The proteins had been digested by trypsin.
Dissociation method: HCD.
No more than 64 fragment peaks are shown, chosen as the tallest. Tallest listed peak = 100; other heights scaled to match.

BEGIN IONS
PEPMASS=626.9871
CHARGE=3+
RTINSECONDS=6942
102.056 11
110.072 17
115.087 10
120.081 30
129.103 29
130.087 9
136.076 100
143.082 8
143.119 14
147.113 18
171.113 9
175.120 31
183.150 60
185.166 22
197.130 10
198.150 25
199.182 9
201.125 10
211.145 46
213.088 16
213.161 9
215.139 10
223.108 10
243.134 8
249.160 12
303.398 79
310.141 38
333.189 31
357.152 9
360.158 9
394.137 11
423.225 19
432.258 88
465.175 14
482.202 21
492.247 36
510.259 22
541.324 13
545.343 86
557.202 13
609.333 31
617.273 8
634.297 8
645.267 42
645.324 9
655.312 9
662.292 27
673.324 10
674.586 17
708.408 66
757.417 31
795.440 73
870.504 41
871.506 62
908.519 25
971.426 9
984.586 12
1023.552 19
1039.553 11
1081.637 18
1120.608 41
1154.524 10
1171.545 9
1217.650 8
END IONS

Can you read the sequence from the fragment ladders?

The uncharged mass of the precursor at m/z 626.9871 (3+) is 1877.939 Da.

y fragments, read from the C-terminus, starting with one water and one proton (19.018):
y1 175.120: +156.102 = R
y3 333.189: +158.069 = a gap that may be A + S, or G + T (this step gives no order)
y4 432.258: +99.069 = V
y5 545.343: +113.085 = L/I
y6 708.408: +163.065 = Y
y7 795.440: +87.032 = S
y8 908.519: +113.079 = L/I
y9 1023.552: +115.033 = D
y10 1120.608: +97.056 = P
y11 1217.650: +97.042 = P
Last y -> MH+ (whole peptide): 661.30 = a stretch that the mass alone does not identify

b ions read from the N-terminal end; the starting point is a proton (1.007):
b2 143.082: +142.075 = possibly A + A
b(n) 662.292: +519.210 = a stretch that the mass alone does not identify
b(n) 971.426: +309.134 = a stretch that the mass alone does not identify
b(n) 1171.545: +200.119 = a gap that may be L/I + S, or T + V (this step gives no order)

That gives <142.075><519.210>PPDLSYLV<158.069>R; these steps do not settle the rest. Each L may be isoleucine.

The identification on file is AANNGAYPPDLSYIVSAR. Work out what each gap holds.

AA accounts for the 142.075 gap (calc. 142.074).
NNGAY accounts for the 519.210 gap (calc. 519.208).
SA accounts for the 158.069 gap (calc. 158.069).
Whole peptide: calculated 1877.927 Da, measured 1877.939.

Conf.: high
Ion assignments:
a2	115.087
imm Y	136.076
b2	143.082
y1	175.120
int IV-CO	185.166
int LS	201.125
int PD	213.088
int IV	213.161
int PPD	310.141
y3	333.189
int ANNG	357.152
int PPDL	423.225
y4	432.258
b6-NH3	482.202
int PPDLS	510.259
y5	545.343
y11²⁺	609.333
a7	634.297
b7-NH3	645.267
b7	662.292
int PPDLSY	673.324
y6	708.408
y7	795.440
y8	908.519
b10	971.426
y9	1023.552
y10	1120.608
b12-NH3	1154.524
b12	1171.545
y11	1217.650